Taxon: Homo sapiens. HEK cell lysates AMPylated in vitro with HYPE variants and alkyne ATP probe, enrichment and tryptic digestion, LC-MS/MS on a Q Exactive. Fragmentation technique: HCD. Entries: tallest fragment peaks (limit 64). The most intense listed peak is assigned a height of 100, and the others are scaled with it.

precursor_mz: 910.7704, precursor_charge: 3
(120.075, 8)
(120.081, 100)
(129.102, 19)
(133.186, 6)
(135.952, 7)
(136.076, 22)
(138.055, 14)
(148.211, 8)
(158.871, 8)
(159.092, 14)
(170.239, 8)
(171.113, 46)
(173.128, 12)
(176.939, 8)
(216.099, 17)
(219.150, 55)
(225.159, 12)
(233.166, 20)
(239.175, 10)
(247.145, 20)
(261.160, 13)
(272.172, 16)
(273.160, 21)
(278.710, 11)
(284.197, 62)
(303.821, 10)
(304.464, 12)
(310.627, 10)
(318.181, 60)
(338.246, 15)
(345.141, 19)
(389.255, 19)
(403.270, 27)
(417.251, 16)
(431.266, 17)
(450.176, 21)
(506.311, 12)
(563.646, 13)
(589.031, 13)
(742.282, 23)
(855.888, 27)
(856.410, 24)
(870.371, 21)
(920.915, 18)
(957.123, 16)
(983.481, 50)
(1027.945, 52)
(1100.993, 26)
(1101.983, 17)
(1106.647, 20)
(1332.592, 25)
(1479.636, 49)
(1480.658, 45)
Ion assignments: y3 +C(+57.02)RD at 450.18, y5 +YE at 742.28, y6 +K at 870.37, y10 at 1332.59, y11 +F at 1479.64, y17^2 at 1100.99, b2 +LG at 171.11, b3 +L at 284.20, b4 +F at 431.27, a4 at 403.27, int(GLF) at 318.18, int(SQE) at 345.14, int(GLFV) at 417.25, Imm-F at 120.08, Imm-Y at 136.08
Potential peptides:
1) LGLFVFSQEMVFFSDLKYEC(+57.02)RD - strong
Molecular formula: C126H184N28O36S2
Precursor error: +0.9 ppm
Intensity explained: 44%
Backbone bonds with an ion: 9 of 21
Protein match: Thrombospondin-1 (THBS1, P07996)
Protein positions: 1148-1169
Taxon: Homo sapiens